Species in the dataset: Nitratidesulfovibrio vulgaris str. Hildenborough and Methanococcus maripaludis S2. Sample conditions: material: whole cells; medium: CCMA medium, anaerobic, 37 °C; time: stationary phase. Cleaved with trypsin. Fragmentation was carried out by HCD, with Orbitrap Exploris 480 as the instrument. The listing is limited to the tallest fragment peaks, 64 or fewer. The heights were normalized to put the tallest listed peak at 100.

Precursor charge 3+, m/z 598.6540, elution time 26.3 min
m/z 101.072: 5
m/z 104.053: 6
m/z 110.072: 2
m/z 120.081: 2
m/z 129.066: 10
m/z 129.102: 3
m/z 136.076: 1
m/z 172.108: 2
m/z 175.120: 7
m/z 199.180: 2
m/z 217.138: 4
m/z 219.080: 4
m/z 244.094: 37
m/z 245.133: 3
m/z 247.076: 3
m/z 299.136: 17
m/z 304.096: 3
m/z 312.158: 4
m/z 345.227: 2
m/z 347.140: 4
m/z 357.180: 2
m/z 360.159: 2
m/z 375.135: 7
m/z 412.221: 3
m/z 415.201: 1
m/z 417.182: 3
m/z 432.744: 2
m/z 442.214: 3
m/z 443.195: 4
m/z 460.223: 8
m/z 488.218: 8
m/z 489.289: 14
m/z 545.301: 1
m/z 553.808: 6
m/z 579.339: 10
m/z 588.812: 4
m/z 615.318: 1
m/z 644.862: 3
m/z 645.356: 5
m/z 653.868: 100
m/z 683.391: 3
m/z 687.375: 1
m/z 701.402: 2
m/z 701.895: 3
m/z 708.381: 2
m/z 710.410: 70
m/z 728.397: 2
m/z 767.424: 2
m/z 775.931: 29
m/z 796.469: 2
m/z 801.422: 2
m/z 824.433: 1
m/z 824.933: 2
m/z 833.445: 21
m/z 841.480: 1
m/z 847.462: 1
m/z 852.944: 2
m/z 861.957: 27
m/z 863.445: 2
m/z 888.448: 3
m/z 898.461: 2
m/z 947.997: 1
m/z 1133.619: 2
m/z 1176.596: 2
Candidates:
1. AGDMLISEIREPHGLR, firm
Elemental formula: C76H128N24O24S
Calculated monoisotopic mass: 1792.9254 Da
Mass error: +8.2 ppm
Intensity explained: 86%
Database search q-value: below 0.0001
Protein: Cupin type-2 domain-containing protein (DVU_1241, Q72CP2)
Taxon: Nitratidesulfovibrio vulgaris
Order not shown by the fragments: I6-S7, P12-H13, G14-L15
Identified fragments: 653.868 [y11++], 710.410 [y12++], 244.094 [b3], 775.931 [y13++], 861.957 [y15++], 833.445 [y14++], 489.289 [y8++], 129.066 [b2], 579.339 [y5], 488.218 [b5], 460.223 [a5], 175.120 [y1], 375.135 [b4], 104.053 [imm. M], 553.808 [y9++], 101.072 [a2], 645.356 [y11-NH3++], 347.140 [a4], 588.812 [y10-NH3++], 219.080 [int DM-CO], 217.138 [int ML-CO], 245.133 [int ML], 644.862 [y11-H2O++], 304.096 [int GDM], 247.076 [int DM], 417.182 [int GDML], 701.895 [y12-NH3++], 824.933 [y14-NH3++], 432.744 [y7++], 708.381 [y6], 767.424 [y13-NH3++], 360.159 [int DML], 852.944 [y15-H2O++], 701.402 [y12-H2O++], 345.227 [y3], 110.072 [imm. H], 847.462 [y7-NH3], 545.301 [y9-NH3++], 824.433 [y14-H2O++]